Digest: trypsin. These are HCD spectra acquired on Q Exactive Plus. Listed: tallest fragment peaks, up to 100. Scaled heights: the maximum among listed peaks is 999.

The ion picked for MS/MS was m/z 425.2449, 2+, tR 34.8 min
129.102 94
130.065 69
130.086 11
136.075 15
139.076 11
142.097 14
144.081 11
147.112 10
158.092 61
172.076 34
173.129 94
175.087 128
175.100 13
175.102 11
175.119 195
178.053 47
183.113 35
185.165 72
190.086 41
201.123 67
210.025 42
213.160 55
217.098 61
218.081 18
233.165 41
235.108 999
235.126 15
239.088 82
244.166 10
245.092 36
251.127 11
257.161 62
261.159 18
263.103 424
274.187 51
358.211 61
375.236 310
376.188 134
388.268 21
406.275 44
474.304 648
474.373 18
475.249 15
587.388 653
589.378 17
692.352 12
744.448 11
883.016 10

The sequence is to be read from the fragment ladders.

The precursor, m/z 425.2449 with charge state 2+, has neutral mass 848.475 Da.

The y-ion series, read from the C-terminus, with a start of 19.018 (water plus a proton):
y1 175.119: +156.101 = R
y2 274.187: +99.068 = V
y3 375.236: +101.049 = T
y4 474.304: +99.068 = V
y5 587.388: +113.084 = L/I
Step from the final y ion to the whole peptide (MH+): 262.09 = possibly D + F, or M + M

b series, read from the N-terminus, beginning at a proton (1.007):
b2 263.103: +262.096 = possibly D + F, or M + M
b3 376.188: +113.085 = L/I

The steps fix [262.096]LVTVR, where a mass stands for residues that they leave open. L is written for L/I.

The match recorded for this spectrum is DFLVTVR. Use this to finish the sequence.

Gap 262.096 -> DF (262.095)
Whole peptide: calculated 848.476 Da, measured 848.475.

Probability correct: 0.99
Peak assignments: 158.09 = y1-NH3, 173.13 = int VT-CO, 175.12 = y1, 183.11 = int VT-H2O, 185.17 = int LV-CO, 201.12 = int VT, 213.16 = int LV, 233.17 = int FL-CO, 235.11 = a2, 245.09 = b2-H2O, 257.16 = y2-NH3, 261.16 = int FL, 263.10 = b2, 274.19 = y2, 358.21 = y3-NH3, 375.24 = y3, 376.19 = b3, 474.30 = y4, 587.39 = y5